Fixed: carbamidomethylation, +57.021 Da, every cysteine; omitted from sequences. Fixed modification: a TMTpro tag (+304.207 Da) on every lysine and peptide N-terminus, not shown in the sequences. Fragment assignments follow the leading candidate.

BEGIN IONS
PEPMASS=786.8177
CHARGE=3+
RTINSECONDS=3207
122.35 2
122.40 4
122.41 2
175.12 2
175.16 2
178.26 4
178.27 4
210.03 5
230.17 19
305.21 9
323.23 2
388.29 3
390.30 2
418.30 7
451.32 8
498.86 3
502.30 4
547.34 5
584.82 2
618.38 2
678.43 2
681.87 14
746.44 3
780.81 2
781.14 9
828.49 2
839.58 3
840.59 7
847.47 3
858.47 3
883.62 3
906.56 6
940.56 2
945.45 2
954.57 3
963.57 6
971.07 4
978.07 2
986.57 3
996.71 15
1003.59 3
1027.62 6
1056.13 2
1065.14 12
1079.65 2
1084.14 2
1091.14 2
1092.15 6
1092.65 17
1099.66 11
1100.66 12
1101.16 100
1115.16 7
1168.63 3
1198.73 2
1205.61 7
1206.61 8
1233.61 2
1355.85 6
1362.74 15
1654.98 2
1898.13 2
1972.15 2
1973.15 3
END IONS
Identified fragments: y3 = 996.71, b9 = 1362.74, b9^2 = 681.87, intact tag = 305.21, precursor-NH3^3 = 781.14, y1 = 451.32, b1 = 418.30, y10^2 = 906.56, y6 = 1355.85, b2 = 547.34, y11^2 = 971.07, b6^2 = 502.30, b11^2 = 954.57, b6 = 1003.59, y2 = 883.62, b6-NH3 = 986.57, y3^2 = 498.86, b4 = 746.44, a1 = 390.30, precursor-H2O^3 = 780.81, b3 = 618.38, y6^2 = 678.43
Leading candidate: LEAQTRPFDLKK [0.99]
Calculated monoisotopic mass: 2357.4253 Da | Error: +2.6 ppm | Explained intensity: 30% | Bonds covered: 8 of 11 | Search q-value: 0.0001

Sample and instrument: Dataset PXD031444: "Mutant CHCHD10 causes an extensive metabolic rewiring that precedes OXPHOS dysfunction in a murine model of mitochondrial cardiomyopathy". Species of origin: Mus musculus. Sample conditions: material: heart. Protease used: trypsin. The peptide ions were fragmented by HCD; the mass spectrometer was Orbitrap Fusion Lumos.